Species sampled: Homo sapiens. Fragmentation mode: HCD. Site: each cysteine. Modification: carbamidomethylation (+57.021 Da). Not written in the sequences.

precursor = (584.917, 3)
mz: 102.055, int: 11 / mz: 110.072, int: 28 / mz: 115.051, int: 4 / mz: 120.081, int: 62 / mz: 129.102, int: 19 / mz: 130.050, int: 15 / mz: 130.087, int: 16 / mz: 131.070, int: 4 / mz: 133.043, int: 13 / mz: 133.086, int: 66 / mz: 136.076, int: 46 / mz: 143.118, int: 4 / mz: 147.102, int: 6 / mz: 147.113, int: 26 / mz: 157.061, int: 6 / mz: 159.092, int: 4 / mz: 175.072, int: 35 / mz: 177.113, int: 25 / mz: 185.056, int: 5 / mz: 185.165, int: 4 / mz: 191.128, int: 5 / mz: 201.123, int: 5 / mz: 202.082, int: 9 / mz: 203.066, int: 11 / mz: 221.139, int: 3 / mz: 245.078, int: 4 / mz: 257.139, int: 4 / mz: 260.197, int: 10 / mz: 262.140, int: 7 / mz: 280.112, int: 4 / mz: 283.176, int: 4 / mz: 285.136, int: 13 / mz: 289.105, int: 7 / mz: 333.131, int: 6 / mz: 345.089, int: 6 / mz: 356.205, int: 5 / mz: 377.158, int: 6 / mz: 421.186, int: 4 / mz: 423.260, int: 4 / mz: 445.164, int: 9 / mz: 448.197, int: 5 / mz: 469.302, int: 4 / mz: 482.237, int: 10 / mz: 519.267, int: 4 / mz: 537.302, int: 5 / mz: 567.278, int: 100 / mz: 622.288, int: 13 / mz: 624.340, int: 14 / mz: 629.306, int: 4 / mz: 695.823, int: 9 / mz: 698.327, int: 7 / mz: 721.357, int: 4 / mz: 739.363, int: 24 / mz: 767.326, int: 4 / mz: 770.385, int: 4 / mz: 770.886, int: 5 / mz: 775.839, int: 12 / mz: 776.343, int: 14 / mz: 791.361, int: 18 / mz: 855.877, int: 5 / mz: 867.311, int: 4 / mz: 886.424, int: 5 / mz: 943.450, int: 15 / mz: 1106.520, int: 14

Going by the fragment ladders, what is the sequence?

Since the precursor at m/z 584.917 has charge 3+, its neutral mass is 1751.729 Da.

Beginning at water plus a proton (19.018), read the y ions from the C-terminus:
y1 147.113: +128.095 = K
y2 260.197: +113.084 = L/I
y3 423.260: +163.063 = Y
y4 537.302: +114.042 = N
y5 624.340: +87.038 = S
y6 739.363: +115.023 = tentatively D
y7 886.424: +147.061 = F
y8 943.450: +57.026 = G
y9 1106.520: +163.070 = Y
Intact peptide (MH+) less the final y ion: 646.22 = an unresolved gap

b series (read from the N-terminus; start 1.007, a proton):
b2 203.066: +202.059 = possibly A + M, or D + S
b ion 867.311: +664.245 = an unresolved gap

Between the cleavages of b 203.066 and y 1106.520, by the precursor mass: 444.16 = an unresolved gap

Result: {202.059}{444.16}YGF{115.023}SNYLK, incomplete where a mass is shown. Any L could be I.

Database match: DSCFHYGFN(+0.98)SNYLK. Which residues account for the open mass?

202.059 Da is DS, whose residues add up to 202.059.
444.16 Da is C(+57.02)FH, whose residues add up to 444.158.
115.023 Da is N(+0.98), whose residues add up to 115.027.
Its calculated mass is 1751.725 Da, and the precursor gives 1751.729.

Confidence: secure
Labelled peaks: 147.11: y1; 260.20: y2; 423.26: y3; 537.30: y4; 624.34: y5; 739.36: y6; 886.42: y7; 943.45: y8; 1106.52: y9; 622.29: y10^2+; 695.82: y11^2+; 775.84: y12^2+; 203.07: b2; 867.31: b7; 129.10: y1-H2O; 130.09: y1-NH3; 721.36: y6-H2O; 767.33: y12-NH3^2+; 185.06: b2-H2O; 345.09: b3-H2O; 175.07: a2; 202.08: internal SN; 257.14: internal FH-CO; 285.14: internal FH; 445.16: internal CFH; 448.20: internal FHY; 110.07: immonium H; 120.08: immonium F; 133.04: immonium C(cam); 136.08: immonium Y; 776.34: y12^2+ 13C